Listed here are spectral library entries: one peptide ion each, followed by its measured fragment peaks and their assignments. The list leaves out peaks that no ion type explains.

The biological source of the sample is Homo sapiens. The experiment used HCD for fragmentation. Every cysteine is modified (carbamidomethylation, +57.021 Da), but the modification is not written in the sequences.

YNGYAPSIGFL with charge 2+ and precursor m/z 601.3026
1) 923.436 = 59 (b9)
2) 906.419 = 70 (b9-NH3)
3) 905.425 = 67 (b9-H2O)
4) 895.444 = 32 (a9)
5) 849.396 = 16 (b8-NH3)
6) 848.404 = 14 (b8-H2O)
7) 753.330 = 81 (b7)
8) 735.319 = 75 (b7-H2O)
9) 725.331 = 18 (a7)
10) 704.409 = 26 (y7)
11) 633.369 = 168 (y6)
12) 569.242 = 49 (b5)
13) 552.217 = 56 (b5-NH3)
14) 551.231 = 17 (b5-H2O)
15) 541.245 = 36 (a5)
16) 502.273 = 53 (internal PSIGF)
17) 498.205 = 32 (b4)
18) 481.179 = 21 (b4-NH3)
19) 480.194 = 18 (b4-H2O)
20) 470.211 = 54 (a4)
21) 449.281 = 32 (y4)
22) 406.177 = 104 (internal NGYA)
23) 405.215 = 13 (internal SIGF)
24) 355.202 = 82 (internal PSIG)
25) 336.195 = 36 (y3)
26) 335.139 = 225 (b3)
27) 318.185 = 40 (y3-H2O)
28) 318.112 = 56 (b3-NH3)
29) 317.130 = 22 (b3-H2O)
30) 307.144 = 24 (a3)
31) 298.181 = 43 (internal PSI)
32) 292.133 = 31 (internal GYA)
33) 280.170 = 77 (internal PSI-H2O)
34) 279.174 = 175 (y2)
35) 278.117 = 108 (b2)
36) 261.091 = 33 (b2-NH3)
37) 258.148 = 20 (internal SIG)
38) 256.132 = 17 (internal APS)
39) 238.121 = 16 (internal APS-H2O)
40) 235.110 = 12 (internal YA)
41) 221.095 = 23 (internal GY)
42) 207.115 = 19 (internal YA-CO)
43) 205.100 = 151 (internal GF)
44) 201.126 = 24 (internal SI)
45) 193.099 = 19 (internal GY-CO)
46) 185.095 = 70 (internal PS)
47) 177.105 = 282 (internal GF-CO)
48) 173.131 = 34 (internal SI-CO)
49) 172.074 = 21 (internal NG)
50) 171.115 = 16 (internal IG)
51) 167.084 = 51 (internal PS-H2O)
52) 157.099 = 22 (internal PS-CO)
53) 136.078 = 237 (imm Y)
54) 132.104 = 130 (y1)
55) 120.083 = 999 (imm F)
Est. probability: 99%

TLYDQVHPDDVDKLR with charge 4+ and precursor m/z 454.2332
1) 957.501 = 535 (y8)
2) 800.387 = 91 (y13^2+)
3) 718.864 = 467 (y12^2+)
4) 661.344 = 83 (y11^2+)
5) 652.836 = 96 (y11-NH3^2+)
6) 652.349 = 61 (y11-H2O^2+)
7) 630.391 = 76 (y5)
8) 597.312 = 58 (y10^2+)
9) 547.786 = 176 (y9^2+)
10) 538.780 = 157 (y9-H2O^2+)
11) 533.932 = 173 (y13^3+)
12) 531.324 = 183 (y4)
13) 479.254 = 239 (y8^2+)
14) 416.301 = 149 (y3)
15) 279.097 = 46 (internal YD)
16) 251.102 = 63 (internal YD-CO)
17) 244.094 = 54 (internal DQ)
18) 235.120 = 46 (internal HP)
19) 215.139 = 175 (b2)
20) 187.144 = 999 (a2)
21) 175.119 = 170 (y1)
22) 136.076 = 870 (imm Y)
23) 110.072 = 263 (imm H)
Est. probability: 99%

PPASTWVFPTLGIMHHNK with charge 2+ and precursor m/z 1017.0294
1) 1838.928 = 146 (y16)
2) 1767.912 = 110 (y15)
3) 1635.843 = 343 (b15)
4) 1579.805 = 166 (y13)
5) 1498.771 = 270 (b14)
6) 1393.729 = 395 (y12)
7) 1368.730 = 148 (b13 isotope)
8) 1367.730 = 127 (b13)
9) 1294.665 = 830 (y11)
10) 1254.654 = 102 (b12)
11) 1197.619 = 106 (b11)
12) 1147.597 = 999 (y10)
13) 1008.514 = 854 (parent-NH3^2+)
14) 1008.013 = 395 (parent-H2O^2+)
15) 968.491 = 309 (y17^2+)
16) 943.966 = 369 (b17^2+)
17) 886.441 = 573 (b8)
18) 836.411 = 241 (y7)
19) 818.417 = 249 (b15^2+)
20) 739.375 = 599 (b7)
21) 711.382 = 124 (a7)
22) 666.312 = 217 (y5)
23) 642.319 = 163 (internal PASTWV)
24) 640.307 = 351 (b6)
25) 622.291 = 66 (b6-H2O)
26) 612.313 = 197 (a6)
27) 543.255 = 67 (internal PASTW)
28) 535.272 = 270 (y4)
29) 454.228 = 261 (b5)
30) 398.212 = 665 (y3)
31) 381.184 = 95 (y3-NH3)
32) 353.181 = 202 (b4)
33) 335.172 = 71 (b4-H2O)
34) 302.149 = 87 (internal GIM)
35) 275.121 = 83 (internal HH)
36) 266.148 = 213 (b3)
37) 261.155 = 96 (y2)
38) 129.102 = 55 (y1-H2O)
39) 110.071 = 254 (imm H)
Est. probability: 99%